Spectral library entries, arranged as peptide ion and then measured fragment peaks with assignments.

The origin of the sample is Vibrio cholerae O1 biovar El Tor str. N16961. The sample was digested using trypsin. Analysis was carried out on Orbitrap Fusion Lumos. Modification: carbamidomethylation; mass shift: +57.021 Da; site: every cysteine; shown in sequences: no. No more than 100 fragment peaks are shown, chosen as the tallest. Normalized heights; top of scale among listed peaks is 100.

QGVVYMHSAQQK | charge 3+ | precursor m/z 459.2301
1101.465 = 6
992.468 = 13 (y8)
846.357 = 8
831.399 = 6
829.399 = 30 (y7)
817.369 = 7
718.301 = 11
698.358 = 88 (y6)
680.349 = 10 (y6-H2O)
660.317 = 33 (b6-H2O)
632.322 = 7
624.316 = 6 (y11++)
595.366 = 16
561.300 = 97 (y5)
560.239 = 7
552.251 = 7
551.236 = 9
550.769 = 5
546.269 = 46 (y9++)
544.274 = 10 (y5-NH3)
543.267 = 6
542.256 = 18 (b10-H2O++)
541.267 = 6
537.764 = 6
533.248 = 5
529.277 = 45 (b5-H2O)
521.743 = 6
501.280 = 11
496.734 = 94 (y8++)
488.221 = 10 (y8-NH3++)
487.727 = 11 (y8-H2O++)
486.741 = 8
479.218 = 7
478.226 = 9 (b9-H2O++)
474.267 = 22 (y4)
469.221 = 12
453.228 = 46 (parent-H2O+++)
447.223 = 17
442.707 = 15 (b8-H2O++)
433.703 = 9
432.170 = 17 (YMH internal)
428.711 = 6
424.196 = 9 (HSAQ internal)
415.203 = 38 (y7++)
406.693 = 6 (y7-NH3++)
406.196 = 9 (y7-H2O++)
403.230 = 7 (y3)
402.235 = 5
399.192 = 10 (b7-H2O++)
386.204 = 13 (y3-NH3)
385.216 = 8 (y3-H2O)
367.207 = 11
366.214 = 27 (b4-H2O)
349.683 = 100 (y6++)
345.224 = 5
341.175 = 10
340.678 = 17 (y6-H2O++)
339.203 = 19
338.219 = 7
324.156 = 5
299.062 = 13
298.186 = 6
295.106 = 11
285.155 = 8 (b3)
275.171 = 13 (y2)
269.106 = 16 (MH internal)
268.128 = 16 (b3-NH3)
267.145 = 10 (b3-H2O)
267.116 = 25
263.139 = 17 (VY internal)
258.144 = 18 (y2-NH3)
257.160 = 10 (a3)
257.124 = 6 (QQ internal)
256.165 = 6 (GVV internal)
241.110 = 6 (MH-CO internal)
240.134 = 49
239.149 = 6
239.094 = 15
235.144 = 24 (VY-CO internal)
225.097 = 6 (HS internal)
225.044 = 13
223.108 = 27
221.084 = 13
219.113 = 18
186.087 = 9 (b2)
175.119 = 6
171.150 = 17
169.061 = 16 (b2-NH3)
168.077 = 17 (b2-H2O)
158.093 = 6 (a2)
149.044 = 8
147.113 = 31 (y1)
141.065 = 6
136.076 = 48 (imm(Y))
130.087 = 19 (y1-NH3)
129.102 = 76 (y1-H2O)
129.065 = 6
110.072 = 78 (imm(H))
104.053 = 13 (imm(M))
101.071 = 22 (a1)
Confidence in the match: 0.99

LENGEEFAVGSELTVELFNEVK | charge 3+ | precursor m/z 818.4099
1464.783 = 14 (y13)
1446.733 = 10 (y13-H2O)
1320.705 = 10 (y11)
1262.563 = 9 (b12)
1244.549 = 11 (b12-H2O)
1193.658 = 21
1192.672 = 27 (y10 isotope)
1191.672 = 24 (y10)
1174.663 = 12
1159.610 = 14
1092.617 = 10
1078.581 = 80 (y9)
1058.568 = 17
1046.489 = 14 (b10)
1033.530 = 11
989.460 = 32 (b9)
987.529 = 20
979.511 = 21
977.529 = 65 (y8)
974.548 = 11
972.446 = 16 (b9-NH3)
971.461 = 9 (b9-H2O)
891.415 = 15
890.393 = 37 (b8)
880.482 = 10
878.463 = 100 (y7)
874.444 = 30
873.367 = 20 (b8-NH3)
860.442 = 13 (y7-H2O)
803.440 = 9
801.435 = 21
790.403 = 10
773.393 = 13
749.428 = 47 (y6)
720.358 = 11
674.320 = 19
672.294 = 12 (b6)
636.338 = 58 (y5)
633.292 = 15
619.313 = 11 (y5-NH3)
615.272 = 9
575.250 = 10
569.295 = 11
520.242 = 28
489.269 = 37 (y4)
472.242 = 13 (y4-NH3)
463.258 = 12
459.264 = 15
435.263 = 13
405.215 = 11
403.207 = 16
397.208 = 10
391.160 = 11 (FNE internal)
364.188 = 18
357.220 = 10 (y3-H2O)
357.176 = 21 (b3)
346.179 = 12
343.163 = 12 (NEV internal)
330.169 = 13 (SEL internal)
329.184 = 11 (a3)
311.172 = 10
301.117 = 12 (ENG internal)
300.191 = 9
298.141 = 13
282.182 = 27
277.156 = 16
277.121 = 10 (EF internal)
274.104 = 10 (GSE internal)
270.146 = 9
262.119 = 10 (FN internal)
256.094 = 17 (GSE-H2O internal)
249.161 = 15
246.182 = 19 (y2)
244.093 = 30 (EN internal)
243.134 = 36 (b2)
242.151 = 12
229.119 = 22 (VE internal)
228.136 = 9 (AVG internal)
217.082 = 10 (SE internal)
216.099 = 11 (EN-CO internal)
215.140 = 61 (a2)
201.123 = 28 (TV internal)
199.071 = 14 (SE-H2O internal)
197.129 = 18
187.145 = 14
187.107 = 10
185.129 = 10
183.113 = 15 (TV-H2O internal)
175.120 = 18
173.128 = 32 (TV-CO internal)
169.133 = 10
147.113 = 30 (y1)
143.118 = 13
136.076 = 84
130.086 = 14 (y1-NH3)
129.103 = 25 (y1-H2O)
120.081 = 64 (imm(F))
110.071 = 10
102.055 = 23 (imm(E))
101.071 = 12
Confidence in the match: 0.99

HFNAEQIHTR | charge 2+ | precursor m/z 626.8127
1193.593 = 11
1146.605 = 8
1126.539 = 3
1122.568 = 3
1118.605 = 3
1115.559 = 30 (y9)
1047.545 = 3
1009.539 = 8
995.545 = 3
976.500 = 5
968.492 = 48 (y8)
951.462 = 6 (y8-NH3)
918.497 = 3
875.966 = 16
867.444 = 3
854.448 = 11 (y7)
853.421 = 3
840.407 = 3 (b7)
839.435 = 5
832.448 = 46
823.441 = 3
811.448 = 4
803.934 = 11
794.394 = 3
785.393 = 3
783.410 = 7 (y6)
768.401 = 3
759.391 = 4
754.403 = 100
750.884 = 4
745.397 = 19
740.407 = 5
736.883 = 5
710.365 = 4
701.346 = 6
695.365 = 5
689.882 = 47
681.851 = 3
681.365 = 9
672.350 = 6
669.368 = 10
665.828 = 7
654.371 = 6 (y5)
651.840 = 6
640.347 = 31
631.833 = 5
621.656 = 10
621.323 = 20
618.303 = 8 (parent-NH3++)
617.810 = 7 (parent-H2O++)
617.326 = 3
615.648 = 4
615.321 = 5
609.301 = 3
608.316 = 6
602.321 = 6
584.311 = 4
583.334 = 4
573.804 = 7
566.797 = 3
558.284 = 4 (y9++)
555.635 = 3
555.300 = 4
552.795 = 3
536.296 = 6
532.309 = 18
524.271 = 11
503.271 = 4
499.265 = 4
488.753 = 4
484.203 = 6
461.272 = 10
459.749 = 6
413.225 = 4 (y3)
381.165 = 7 (b3-H2O)
362.204 = 21
355.161 = 15
345.177 = 7
335.188 = 9
327.167 = 41
309.156 = 7
285.135 = 26 (b2)
275.172 = 5
274.103 = 9
257.139 = 20 (a2)
256.093 = 6
217.082 = 6
210.087 = 6
199.071 = 13
189.087 = 12
181.061 = 11
175.118 = 3 (y1)
171.076 = 11
157.097 = 3
147.113 = 8
130.087 = 4
129.103 = 27
126.055 = 5
110.072 = 38 (imm(H))
102.055 = 8 (imm(E))
Confidence in the match: 0.99

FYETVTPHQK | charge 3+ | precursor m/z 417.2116
873.349 = 2
810.439 = 4 (y7)
736.445 = 33
719.423 = 2
709.389 = 3 (y6)
649.375 = 3
639.393 = 47
622.361 = 2
610.330 = 5 (y5)
592.294 = 2
587.317 = 2
582.303 = 15
574.322 = 2
566.300 = 2
538.274 = 2
526.310 = 58
509.283 = 14 (y4)
508.299 = 2
498.232 = 2
491.273 = 3 (y4-H2O)
455.240 = 2
451.193 = 2
431.235 = 2
427.242 = 3
412.231 = 7 (y3)
409.256 = 2
408.200 = 2
400.242 = 3
389.252 = 17
387.196 = 5
377.194 = 2
368.727 = 100
359.721 = 14
348.204 = 3
347.973 = 5
346.975 = 27
345.976 = 4
344.975 = 3
342.155 = 5
338.179 = 2
328.965 = 3
325.193 = 5
322.154 = 4
321.157 = 2
320.201 = 11
318.154 = 2
311.196 = 4
311.137 = 2 (b2)
293.113 = 4
289.204 = 2
288.204 = 8
285.133 = 7
283.144 = 11 (a2)
275.172 = 2 (y2)
272.175 = 2
265.118 = 7
263.659 = 28
258.152 = 4
257.163 = 3
255.647 = 2
254.652 = 5
253.093 = 9
251.151 = 2
235.120 = 7
235.083 = 2
226.154 = 1
225.099 = 3
217.081 = 3
215.138 = 2
214.125 = 1
213.086 = 3
211.144 = 7
204.134 = 2
201.123 = 4
200.139 = 2
199.108 = 1
197.128 = 14
195.075 = 2
185.164 = 2
185.092 = 2
183.149 = 21
183.112 = 2
178.361 = 3
175.119 = 24
173.128 = 6
169.134 = 11
166.061 = 4
158.092 = 4
157.133 = 3
155.117 = 2
147.113 = 7 (y1)
143.117 = 2
136.076 = 30 (imm(Y))
130.086 = 5 (y1-NH3)
129.102 = 17 (y1-H2O)
120.081 = 39 (imm(F))
112.087 = 2
110.071 = 13 (imm(H))
102.055 = 3 (imm(E))
101.071 = 3 (imm(Q))
Confidence in the match: 0.99

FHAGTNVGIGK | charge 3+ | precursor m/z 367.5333
767.347 = 5 (b8-NH3)
739.354 = 3
638.312 = 3
634.354 = 3
632.351 = 3
628.285 = 32 (b6)
610.272 = 12 (b6-H2O)
604.357 = 7
600.288 = 6 (a6)
593.247 = 3
584.261 = 3
583.266 = 4
582.280 = 3
565.253 = 3
525.223 = 8
514.242 = 11 (b5)
496.231 = 15 (b5-H2O)
486.243 = 3 (a5)
483.293 = 2
481.218 = 5
473.311 = 7 (y5)
471.293 = 19
470.217 = 3
469.289 = 37
468.238 = 2
463.206 = 2
461.273 = 5
454.188 = 2
441.681 = 3
441.294 = 20
440.670 = 2
413.197 = 9 (b4)
398.252 = 19
394.184 = 2
376.194 = 6
374.241 = 72 (y4)
370.257 = 7
359.170 = 5
356.172 = 23 (b3)
349.161 = 2
348.189 = 14
344.156 = 2 (AGTN internal)
341.669 = 10
341.161 = 2
339.206 = 9
337.128 = 3
332.665 = 6
326.131 = 2
325.188 = 4
317.218 = 15 (y3)
316.163 = 3
312.122 = 2
310.650 = 2
297.130 = 2
294.119 = 7
293.141 = 3
285.168 = 14
285.136 = 56 (b2)
270.145 = 2
269.625 = 2
268.141 = 3
268.109 = 12
266.126 = 3 (HAG internal)
262.153 = 6
261.156 = 27
257.141 = 8 (a2)
252.135 = 2
244.128 = 5
243.626 = 4
243.145 = 2
236.150 = 6
234.622 = 6
228.135 = 2 (GIG internal)
226.118 = 5
212.119 = 2
211.144 = 5
209.106 = 7 (HA internal)
204.135 = 100 (y2)
193.098 = 2
187.108 = 8 (y2-NH3)
186.124 = 25 (y2-H2O)
183.150 = 10
175.119 = 5
173.129 = 2
171.113 = 5 (GI internal)
169.098 = 10
166.061 = 6
157.109 = 2
152.071 = 2
147.113 = 24 (y1)
143.118 = 19 (GI-CO internal)
141.103 = 14
136.076 = 48
130.087 = 14 (y1-NH3)
129.103 = 44 (y1-H2O)
120.081 = 11 (imm(F))
119.050 = 2
112.088 = 3
110.072 = 15 (imm(H))
101.107 = 2 (imm(K))
Confidence in the match: 0.99

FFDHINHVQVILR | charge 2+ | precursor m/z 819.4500
1411.760 = 7
1350.695 = 2 (b11)
1343.760 = 7 (y11)
1314.717 = 2
1237.613 = 3 (b10)
1228.729 = 7 (y10)
1167.640 = 5
1138.544 = 4 (b9)
1102.646 = 4
1091.671 = 40 (y9)
1074.647 = 4 (y9-NH3)
1054.557 = 7
1010.488 = 6 (b8)
989.557 = 4
982.490 = 2 (a8)
978.586 = 100 (y8)
961.562 = 11 (y8-NH3)
944.533 = 4
941.471 = 9
911.416 = 7 (b7)
883.421 = 4 (a7)
870.432 = 3
866.563 = 2
864.544 = 38 (y7)
810.943 = 12 (parent-NH3++)
810.450 = 5 (parent-H2O++)
804.482 = 3
802.429 = 3
801.937 = 2
774.358 = 8 (b6)
755.405 = 3
751.410 = 2
745.917 = 5 (y12++)
737.420 = 2
727.484 = 26 (y6)
691.389 = 5
672.382 = 10 (y11++)
663.871 = 3 (y11-NH3++)
663.381 = 2 (y11-H2O++)
660.316 = 13 (b5)
655.371 = 2
640.378 = 4
632.320 = 15 (a5)
628.415 = 22 (y5)
619.310 = 3 (b10++)
614.869 = 24 (y10++)
614.310 = 3
611.395 = 2
606.358 = 3 (y10-NH3++)
578.304 = 4
569.776 = 6 (b9++)
547.231 = 32 (b4)
546.339 = 3 (y9++)
529.218 = 2 (b4-H2O)
519.236 = 30 (a4)
513.250 = 3 (FDHI internal)
502.201 = 2
500.356 = 7 (y4)
489.795 = 2 (y8++)
480.226 = 2
479.238 = 4 (NHVQ internal)
464.263 = 3 (INHV internal)
456.260 = 7
439.232 = 2
432.775 = 2 (y7++)
428.157 = 6
410.175 = 3 (b3)
401.288 = 9 (y3)
400.162 = 7 (FDH internal)
387.182 = 2
384.263 = 2 (y3-NH3)
382.150 = 2
366.178 = 5 (DHI internal)
365.194 = 5 (HIN internal)
358.213 = 6
351.177 = 3 (NHV internal)
347.184 = 4
327.204 = 2 (VQV internal)
295.145 = 3 (b2)
288.204 = 8 (y2)
271.177 = 5 (y2-NH3)
267.150 = 10 (a2)
253.093 = 14 (DH internal)
252.110 = 4 (NH internal)
251.151 = 8 (HI internal)
245.129 = 6
240.114 = 4
236.067 = 3
235.084 = 2
228.135 = 3 (IN internal)
225.099 = 14 (DH-CO internal)
223.156 = 11 (HI-CO internal)
217.134 = 3
212.119 = 6
175.119 = 25 (y1)
158.093 = 2 (y1-NH3)
136.076 = 2
129.103 = 10
120.081 = 16 (imm(F))
110.072 = 30 (imm(H))
Confidence in the match: 0.99